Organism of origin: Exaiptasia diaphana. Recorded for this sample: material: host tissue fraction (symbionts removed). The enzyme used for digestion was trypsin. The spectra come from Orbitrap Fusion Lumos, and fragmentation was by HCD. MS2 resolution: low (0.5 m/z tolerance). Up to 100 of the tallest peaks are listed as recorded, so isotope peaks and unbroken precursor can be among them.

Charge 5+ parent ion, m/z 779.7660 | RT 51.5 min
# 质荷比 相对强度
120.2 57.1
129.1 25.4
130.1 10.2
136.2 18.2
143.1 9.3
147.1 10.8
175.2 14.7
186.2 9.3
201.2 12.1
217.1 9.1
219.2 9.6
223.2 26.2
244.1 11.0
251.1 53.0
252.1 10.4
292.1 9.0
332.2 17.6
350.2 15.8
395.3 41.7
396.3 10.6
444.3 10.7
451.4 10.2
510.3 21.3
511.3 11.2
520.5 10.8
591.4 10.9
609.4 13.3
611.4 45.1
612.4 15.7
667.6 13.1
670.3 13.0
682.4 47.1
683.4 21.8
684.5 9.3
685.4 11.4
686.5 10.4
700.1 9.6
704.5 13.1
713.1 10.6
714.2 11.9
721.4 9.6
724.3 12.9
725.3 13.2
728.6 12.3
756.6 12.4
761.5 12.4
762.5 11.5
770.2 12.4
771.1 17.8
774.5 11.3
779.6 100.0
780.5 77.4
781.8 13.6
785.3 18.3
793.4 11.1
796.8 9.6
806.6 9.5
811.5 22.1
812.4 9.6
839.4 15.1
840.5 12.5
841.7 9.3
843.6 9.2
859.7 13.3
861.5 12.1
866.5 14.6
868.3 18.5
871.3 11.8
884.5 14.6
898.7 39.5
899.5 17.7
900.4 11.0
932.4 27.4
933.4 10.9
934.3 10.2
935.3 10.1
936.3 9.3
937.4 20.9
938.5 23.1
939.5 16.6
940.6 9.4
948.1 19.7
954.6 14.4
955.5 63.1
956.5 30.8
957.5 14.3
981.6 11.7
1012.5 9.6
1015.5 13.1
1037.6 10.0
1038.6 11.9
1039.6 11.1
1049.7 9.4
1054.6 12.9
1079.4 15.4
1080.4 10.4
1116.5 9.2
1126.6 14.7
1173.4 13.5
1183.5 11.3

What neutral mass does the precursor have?
3893.794 Da, calculated as (m/z − 1.00728) × 5.

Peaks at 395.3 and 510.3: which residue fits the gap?
Spacing 115.0 -> aspartate (D), residue mass 115.0.

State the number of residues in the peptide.
36 residues long.

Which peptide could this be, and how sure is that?
HLVTSADDDGDGKLNAEEIDKHYAVFVGSEATDYGR
Reliability: 99%

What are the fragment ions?
175.2 -> y1; 395.3 -> y3; 510.3 -> y4; 611.4 -> y5; 682.4 -> y6; 811.5 -> y7; 955.5 -> y9; 1054.6 -> y10; 251.1 -> b2; 350.2 -> b3; 451.4 -> b4; 609.4 -> b6; 839.4 -> b8; 1126.6 -> b11; 1183.5 -> b12; 713.1 -> b14^2; 770.2 -> b15^2; 948.1 -> b26^3; 793.4 -> y7-H2O; 591.4 -> b6-H2O; 223.2 -> a2; 120.2 -> F immonium; 136.2 -> Y immonium; 396.3 -> y3+i; 612.4 -> y5+i; 683.4 -> y6+i; 812.4 -> y7+i; 956.5 -> y9+i

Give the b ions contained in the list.
b2, b3, b4, b6, b8, b11, b12, b14, b15 and b26.